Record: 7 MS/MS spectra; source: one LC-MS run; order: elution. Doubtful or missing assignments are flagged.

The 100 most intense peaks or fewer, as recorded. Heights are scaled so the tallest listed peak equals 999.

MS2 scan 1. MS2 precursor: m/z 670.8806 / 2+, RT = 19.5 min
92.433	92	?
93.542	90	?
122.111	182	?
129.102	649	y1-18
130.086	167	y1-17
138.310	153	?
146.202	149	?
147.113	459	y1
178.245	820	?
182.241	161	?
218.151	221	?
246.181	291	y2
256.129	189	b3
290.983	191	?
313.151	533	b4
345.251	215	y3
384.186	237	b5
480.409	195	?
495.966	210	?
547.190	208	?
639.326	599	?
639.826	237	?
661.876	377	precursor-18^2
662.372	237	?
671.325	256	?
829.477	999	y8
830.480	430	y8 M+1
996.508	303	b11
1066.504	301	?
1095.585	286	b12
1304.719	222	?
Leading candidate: (+26.02)-AGTGAKPTASQVVK - probable, 90%

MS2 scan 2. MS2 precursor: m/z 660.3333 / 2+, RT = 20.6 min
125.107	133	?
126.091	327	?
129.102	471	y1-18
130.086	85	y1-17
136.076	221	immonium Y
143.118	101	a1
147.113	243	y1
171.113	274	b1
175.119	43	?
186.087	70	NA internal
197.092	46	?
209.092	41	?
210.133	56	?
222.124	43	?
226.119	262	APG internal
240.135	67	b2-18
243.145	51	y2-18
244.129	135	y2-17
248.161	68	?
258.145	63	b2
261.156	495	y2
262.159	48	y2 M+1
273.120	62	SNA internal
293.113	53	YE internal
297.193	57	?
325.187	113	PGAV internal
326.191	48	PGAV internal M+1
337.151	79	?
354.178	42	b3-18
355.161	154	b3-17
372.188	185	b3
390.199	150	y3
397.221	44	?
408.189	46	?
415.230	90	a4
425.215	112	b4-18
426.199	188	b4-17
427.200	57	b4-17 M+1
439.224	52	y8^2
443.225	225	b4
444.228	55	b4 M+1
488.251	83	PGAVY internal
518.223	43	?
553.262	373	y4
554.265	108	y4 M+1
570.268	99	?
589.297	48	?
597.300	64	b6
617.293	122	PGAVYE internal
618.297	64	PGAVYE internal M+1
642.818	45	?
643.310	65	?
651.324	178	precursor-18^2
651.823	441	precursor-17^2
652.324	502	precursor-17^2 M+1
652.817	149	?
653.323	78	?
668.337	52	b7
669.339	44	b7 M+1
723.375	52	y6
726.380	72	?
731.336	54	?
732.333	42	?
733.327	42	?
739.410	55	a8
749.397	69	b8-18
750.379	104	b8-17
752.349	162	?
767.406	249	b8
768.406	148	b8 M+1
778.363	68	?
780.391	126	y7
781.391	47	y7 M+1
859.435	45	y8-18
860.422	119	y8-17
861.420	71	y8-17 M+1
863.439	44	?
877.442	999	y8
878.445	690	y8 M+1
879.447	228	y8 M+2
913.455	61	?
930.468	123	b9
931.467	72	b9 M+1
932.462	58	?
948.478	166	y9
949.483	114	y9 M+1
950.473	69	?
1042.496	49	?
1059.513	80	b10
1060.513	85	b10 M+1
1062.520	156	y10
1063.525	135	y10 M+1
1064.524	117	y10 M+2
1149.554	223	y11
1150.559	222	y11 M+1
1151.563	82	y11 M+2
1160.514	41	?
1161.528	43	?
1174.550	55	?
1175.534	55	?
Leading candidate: (+42.01)-KSNAPGAVYENK - probable, 90%

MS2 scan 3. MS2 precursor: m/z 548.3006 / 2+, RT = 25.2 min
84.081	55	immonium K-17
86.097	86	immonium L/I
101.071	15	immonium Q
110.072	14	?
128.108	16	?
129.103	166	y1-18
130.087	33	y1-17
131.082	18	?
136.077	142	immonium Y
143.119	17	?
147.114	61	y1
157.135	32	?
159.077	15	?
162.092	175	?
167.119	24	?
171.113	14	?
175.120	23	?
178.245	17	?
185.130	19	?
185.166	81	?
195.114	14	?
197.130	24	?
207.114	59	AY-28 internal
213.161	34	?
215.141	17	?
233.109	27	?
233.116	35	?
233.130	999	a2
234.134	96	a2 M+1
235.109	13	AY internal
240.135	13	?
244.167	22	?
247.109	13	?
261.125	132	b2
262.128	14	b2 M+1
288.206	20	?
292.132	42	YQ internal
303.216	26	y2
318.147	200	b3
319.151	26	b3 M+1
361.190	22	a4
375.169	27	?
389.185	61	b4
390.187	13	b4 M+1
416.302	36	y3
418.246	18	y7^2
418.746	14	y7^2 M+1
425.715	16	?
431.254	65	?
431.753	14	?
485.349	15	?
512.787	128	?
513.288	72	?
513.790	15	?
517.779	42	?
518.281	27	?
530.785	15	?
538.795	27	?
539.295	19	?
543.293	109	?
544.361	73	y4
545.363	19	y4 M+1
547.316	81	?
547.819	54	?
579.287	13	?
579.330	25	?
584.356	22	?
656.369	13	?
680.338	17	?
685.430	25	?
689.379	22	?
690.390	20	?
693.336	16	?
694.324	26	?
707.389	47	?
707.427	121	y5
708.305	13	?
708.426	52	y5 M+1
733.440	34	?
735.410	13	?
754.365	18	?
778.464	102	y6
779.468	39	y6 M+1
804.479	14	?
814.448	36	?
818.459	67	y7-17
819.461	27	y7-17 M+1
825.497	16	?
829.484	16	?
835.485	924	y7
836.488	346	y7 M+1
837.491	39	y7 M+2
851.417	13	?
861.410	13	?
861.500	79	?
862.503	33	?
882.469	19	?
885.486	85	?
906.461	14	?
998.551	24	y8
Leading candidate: (+26.02)-AYGAYQLRK - favoured, 65%; or anything else - outside chance, 35%

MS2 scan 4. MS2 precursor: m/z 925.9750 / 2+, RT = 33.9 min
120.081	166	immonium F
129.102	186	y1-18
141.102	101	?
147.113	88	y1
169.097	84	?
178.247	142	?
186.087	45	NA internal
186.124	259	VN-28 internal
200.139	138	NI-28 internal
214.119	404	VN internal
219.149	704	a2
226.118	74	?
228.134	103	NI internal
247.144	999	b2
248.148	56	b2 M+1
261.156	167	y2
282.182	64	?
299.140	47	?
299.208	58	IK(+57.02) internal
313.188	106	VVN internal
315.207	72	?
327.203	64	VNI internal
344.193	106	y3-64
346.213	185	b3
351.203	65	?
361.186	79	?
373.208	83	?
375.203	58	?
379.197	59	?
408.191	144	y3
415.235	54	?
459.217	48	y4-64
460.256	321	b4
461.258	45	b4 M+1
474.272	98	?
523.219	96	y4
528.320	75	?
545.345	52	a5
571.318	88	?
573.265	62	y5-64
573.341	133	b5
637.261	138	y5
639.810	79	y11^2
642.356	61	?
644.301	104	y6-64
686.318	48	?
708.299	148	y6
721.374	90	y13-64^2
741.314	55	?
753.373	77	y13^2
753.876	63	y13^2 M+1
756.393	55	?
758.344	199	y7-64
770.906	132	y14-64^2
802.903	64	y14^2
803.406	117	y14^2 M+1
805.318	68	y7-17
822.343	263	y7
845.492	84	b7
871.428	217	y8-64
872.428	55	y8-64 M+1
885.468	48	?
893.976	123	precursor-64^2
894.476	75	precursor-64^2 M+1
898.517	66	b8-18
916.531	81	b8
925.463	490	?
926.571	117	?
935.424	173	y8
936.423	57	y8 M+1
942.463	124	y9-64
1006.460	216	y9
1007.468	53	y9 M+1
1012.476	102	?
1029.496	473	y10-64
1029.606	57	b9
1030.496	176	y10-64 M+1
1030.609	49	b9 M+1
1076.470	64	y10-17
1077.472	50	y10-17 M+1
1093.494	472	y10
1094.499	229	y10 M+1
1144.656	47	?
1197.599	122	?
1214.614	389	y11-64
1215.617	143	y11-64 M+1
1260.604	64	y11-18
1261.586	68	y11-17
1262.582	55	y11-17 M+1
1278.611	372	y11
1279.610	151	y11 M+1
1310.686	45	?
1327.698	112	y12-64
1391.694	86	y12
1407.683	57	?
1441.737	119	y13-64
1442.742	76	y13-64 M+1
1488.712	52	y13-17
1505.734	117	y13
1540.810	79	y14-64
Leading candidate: FVVNIK(+57.02)SALNANDM(+15.99)NK - probable, 90%

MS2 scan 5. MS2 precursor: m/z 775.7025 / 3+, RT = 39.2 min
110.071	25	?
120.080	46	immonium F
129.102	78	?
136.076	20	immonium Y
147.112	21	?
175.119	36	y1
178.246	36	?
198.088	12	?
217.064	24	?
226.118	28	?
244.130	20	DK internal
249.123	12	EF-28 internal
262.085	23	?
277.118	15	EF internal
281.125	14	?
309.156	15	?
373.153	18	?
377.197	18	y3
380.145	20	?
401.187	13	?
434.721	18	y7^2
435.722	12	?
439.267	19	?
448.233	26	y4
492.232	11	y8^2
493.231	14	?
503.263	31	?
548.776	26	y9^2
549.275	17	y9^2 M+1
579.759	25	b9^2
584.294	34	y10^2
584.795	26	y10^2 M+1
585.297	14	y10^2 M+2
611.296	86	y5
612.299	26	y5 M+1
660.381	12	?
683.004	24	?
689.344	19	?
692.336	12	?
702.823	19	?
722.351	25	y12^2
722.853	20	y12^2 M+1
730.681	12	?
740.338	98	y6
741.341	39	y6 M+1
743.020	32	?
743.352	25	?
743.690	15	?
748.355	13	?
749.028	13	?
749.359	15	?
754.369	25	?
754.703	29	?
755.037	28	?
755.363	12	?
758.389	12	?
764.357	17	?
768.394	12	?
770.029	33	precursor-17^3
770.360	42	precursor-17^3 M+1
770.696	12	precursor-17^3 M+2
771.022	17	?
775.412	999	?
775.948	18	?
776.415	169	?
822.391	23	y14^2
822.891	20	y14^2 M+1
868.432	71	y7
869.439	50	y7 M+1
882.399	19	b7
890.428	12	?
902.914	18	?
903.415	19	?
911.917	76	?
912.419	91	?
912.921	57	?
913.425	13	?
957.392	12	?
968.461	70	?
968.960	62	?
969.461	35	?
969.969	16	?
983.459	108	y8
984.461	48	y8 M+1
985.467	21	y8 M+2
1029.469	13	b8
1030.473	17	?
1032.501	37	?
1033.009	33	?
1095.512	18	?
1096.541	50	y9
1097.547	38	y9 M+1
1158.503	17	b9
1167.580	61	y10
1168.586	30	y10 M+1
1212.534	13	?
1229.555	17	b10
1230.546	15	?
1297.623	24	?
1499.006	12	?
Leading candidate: M(+31.99)NKIYAEFEALDKEYAAMR - favoured, 80%; or anything else - outside chance, 20%

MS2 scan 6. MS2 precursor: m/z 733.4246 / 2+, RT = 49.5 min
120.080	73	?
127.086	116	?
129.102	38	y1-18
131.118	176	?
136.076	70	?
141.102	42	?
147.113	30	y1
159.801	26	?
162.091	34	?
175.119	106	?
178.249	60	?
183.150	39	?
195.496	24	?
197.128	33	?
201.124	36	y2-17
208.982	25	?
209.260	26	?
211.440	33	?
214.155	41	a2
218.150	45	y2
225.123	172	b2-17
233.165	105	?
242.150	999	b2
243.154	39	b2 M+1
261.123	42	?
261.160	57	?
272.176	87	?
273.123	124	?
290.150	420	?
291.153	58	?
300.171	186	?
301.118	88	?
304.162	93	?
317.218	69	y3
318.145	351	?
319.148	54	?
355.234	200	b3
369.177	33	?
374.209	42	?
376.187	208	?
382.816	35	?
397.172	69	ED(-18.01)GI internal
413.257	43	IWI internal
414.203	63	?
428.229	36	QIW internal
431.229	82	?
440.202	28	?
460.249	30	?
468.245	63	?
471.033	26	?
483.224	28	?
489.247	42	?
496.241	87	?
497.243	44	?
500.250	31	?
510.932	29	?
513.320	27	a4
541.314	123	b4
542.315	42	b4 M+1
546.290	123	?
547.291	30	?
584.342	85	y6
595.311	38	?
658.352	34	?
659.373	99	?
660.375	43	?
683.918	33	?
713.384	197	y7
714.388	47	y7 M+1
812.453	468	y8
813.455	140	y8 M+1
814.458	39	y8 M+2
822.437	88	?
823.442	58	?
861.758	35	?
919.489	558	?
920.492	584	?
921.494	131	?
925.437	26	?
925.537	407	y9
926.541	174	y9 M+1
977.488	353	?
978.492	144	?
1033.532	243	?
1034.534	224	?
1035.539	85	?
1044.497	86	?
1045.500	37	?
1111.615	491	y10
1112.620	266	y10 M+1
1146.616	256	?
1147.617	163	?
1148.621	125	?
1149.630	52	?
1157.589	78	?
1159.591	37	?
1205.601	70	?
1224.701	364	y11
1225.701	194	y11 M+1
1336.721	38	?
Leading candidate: LQIWIVED(-18.01)GIVAK - probable, 85%; or anything else - outside chance, 15%

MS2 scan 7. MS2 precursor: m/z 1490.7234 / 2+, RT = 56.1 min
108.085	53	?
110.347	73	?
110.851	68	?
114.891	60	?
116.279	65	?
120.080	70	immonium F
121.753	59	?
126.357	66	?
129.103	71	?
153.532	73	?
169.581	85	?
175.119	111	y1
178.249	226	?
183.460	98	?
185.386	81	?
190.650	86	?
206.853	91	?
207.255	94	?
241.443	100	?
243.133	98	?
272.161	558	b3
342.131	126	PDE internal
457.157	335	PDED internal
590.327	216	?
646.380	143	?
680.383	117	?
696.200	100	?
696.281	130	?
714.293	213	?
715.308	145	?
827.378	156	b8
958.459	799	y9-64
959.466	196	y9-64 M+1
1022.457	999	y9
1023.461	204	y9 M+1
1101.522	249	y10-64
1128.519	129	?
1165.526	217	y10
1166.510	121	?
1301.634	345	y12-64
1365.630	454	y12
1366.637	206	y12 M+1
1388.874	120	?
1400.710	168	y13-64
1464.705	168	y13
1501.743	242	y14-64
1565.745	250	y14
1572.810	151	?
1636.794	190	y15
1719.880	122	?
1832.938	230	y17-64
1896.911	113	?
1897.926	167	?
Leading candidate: TGLVPDEDTGVLFATVSLE(+14.02)PGM(+15.99)SQTETR - outside chance, 30%; or TGLVPDEDTGVLFATVSLE(+14.02)P(+15.99)GMSQTETR - outside chance, 10%; or anything else - uncertain, 60%

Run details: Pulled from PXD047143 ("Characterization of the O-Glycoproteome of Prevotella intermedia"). Biological source: Prevotella intermedia ATCC 25611 = DSM 20706. Experimental condition: strain: ATCC 25611. enzyme=trypsin. Acquisition was done on Orbitrap Fusion Lumos.